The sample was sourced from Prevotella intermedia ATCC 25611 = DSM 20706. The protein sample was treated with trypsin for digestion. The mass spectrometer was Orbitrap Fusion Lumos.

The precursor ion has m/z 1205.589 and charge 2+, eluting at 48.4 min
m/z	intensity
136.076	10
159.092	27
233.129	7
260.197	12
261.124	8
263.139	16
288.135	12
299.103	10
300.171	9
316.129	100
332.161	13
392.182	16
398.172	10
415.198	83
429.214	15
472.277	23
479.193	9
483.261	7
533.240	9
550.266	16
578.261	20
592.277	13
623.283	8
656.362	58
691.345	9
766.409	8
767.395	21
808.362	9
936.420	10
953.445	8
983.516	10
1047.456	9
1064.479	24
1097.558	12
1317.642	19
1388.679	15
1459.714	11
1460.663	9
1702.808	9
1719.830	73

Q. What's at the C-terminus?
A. Lysine (K)

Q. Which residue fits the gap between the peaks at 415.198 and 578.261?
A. Here the gap is 163.063, a match for tyrosine (Y) with its residue mass of 163.063.

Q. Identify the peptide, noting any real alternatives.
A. WEVYIPYAAGYNAQQPSPDIK
How sure: 0.99

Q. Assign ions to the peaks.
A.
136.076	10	Imm-Y
159.092	27	Imm-W
233.129	7	internal PY-CO
260.197	12	y2
261.124	8	internal PY
263.139	16	internal VY
288.135	12	a2
299.103	10	n/a
300.171	9	n/a
316.129	100	b2
332.161	13	internal PYA
392.182	16	internal EVY
398.172	10	n/a
415.198	83	b3
429.214	15	n/a
472.277	23	y4
479.193	9	n/a
483.261	7	n/a
533.240	9	n/a
550.266	16	a4
578.261	20	b4
592.277	13	n/a
623.283	8	internal PYAAGY
656.362	58	y6
691.345	9	b5
766.409	8	y7-H2O
767.395	21	y7-NH3
808.362	9	n/a
936.420	10	n/a
953.445	8	n/a
983.516	10	y9
1047.456	9	n/a
1064.479	24	n/a
1097.558	12	y10
1317.642	19	y12
1388.679	15	y13
1459.714	11	y14
1460.663	9	n/a
1702.808	9	y16-NH3
1719.830	73	y16

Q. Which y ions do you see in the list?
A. y2, y4, y6, y9, y10, y12, y13, y14 and y16.

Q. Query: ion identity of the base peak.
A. m/z 316.129 is identified as b2, representing the first 2 residues (WE), charge 1+.

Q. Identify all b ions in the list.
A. b2, b3, b4 and b5.